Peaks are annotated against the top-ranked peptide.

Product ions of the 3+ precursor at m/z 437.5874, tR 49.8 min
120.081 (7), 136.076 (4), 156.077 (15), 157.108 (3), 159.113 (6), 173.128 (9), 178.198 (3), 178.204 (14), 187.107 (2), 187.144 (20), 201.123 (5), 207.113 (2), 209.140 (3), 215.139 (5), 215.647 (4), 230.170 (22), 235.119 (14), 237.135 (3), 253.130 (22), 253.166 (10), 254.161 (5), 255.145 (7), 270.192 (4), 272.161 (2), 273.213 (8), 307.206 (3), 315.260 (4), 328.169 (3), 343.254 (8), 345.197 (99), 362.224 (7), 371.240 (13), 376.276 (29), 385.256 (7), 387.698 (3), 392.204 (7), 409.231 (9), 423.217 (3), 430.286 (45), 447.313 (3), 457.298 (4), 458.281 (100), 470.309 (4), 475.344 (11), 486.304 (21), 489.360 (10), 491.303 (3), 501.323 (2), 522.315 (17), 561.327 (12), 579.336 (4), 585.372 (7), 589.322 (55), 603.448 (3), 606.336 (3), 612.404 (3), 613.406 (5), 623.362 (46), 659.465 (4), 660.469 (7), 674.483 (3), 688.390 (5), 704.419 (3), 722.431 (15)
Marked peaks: b2 at 458.281, b1 at 345.197, b3 at 589.322, y5 at 623.362, a2 at 430.286, y2 at 253.130, cleaved tag at 230.170, internal TI-CO at 187.144, y4 at 522.315, y1 at 156.077, y6 at 722.431, y2-H2O at 235.119, internal TIR at 371.240, a3 at 561.327, internal VT-CO at 173.128, y3 at 409.231, y3-NH3 at 392.204, internal VT at 201.123, b4 at 688.390, internal RP at 254.161, internal TI at 215.139, internal VTIR at 470.309, internal IR at 270.192, y6-H2O at 704.419, y5-NH3 at 606.336
Putative peptide: (+229.16)-DIMVTIRPH
Est. probability: 99%
Modifications: a TMT 6/10/11-plex tag on the N-terminus
Calculated mass: 1309.7379 Da
Error: +1.9 ppm
Matched intensity: 71%
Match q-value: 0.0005
Protein: Electrogenic aspartate/glutamate antiporter SLC25A13, mitochondrial (Slc25a13, Q9QXX4)
Location: 185-193
Species: Mus musculus
Precursor neutral mass: 1309.740 Da
Peptide ends: one end was not made by the enzyme
Stretches of unproven order: none

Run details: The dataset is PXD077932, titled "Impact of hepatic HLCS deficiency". The sample originates from Mus musculus. Proteins were proteolysed with trypsin. The instrument was Orbitrap Fusion Lumos, and the fragmentation method was HCD.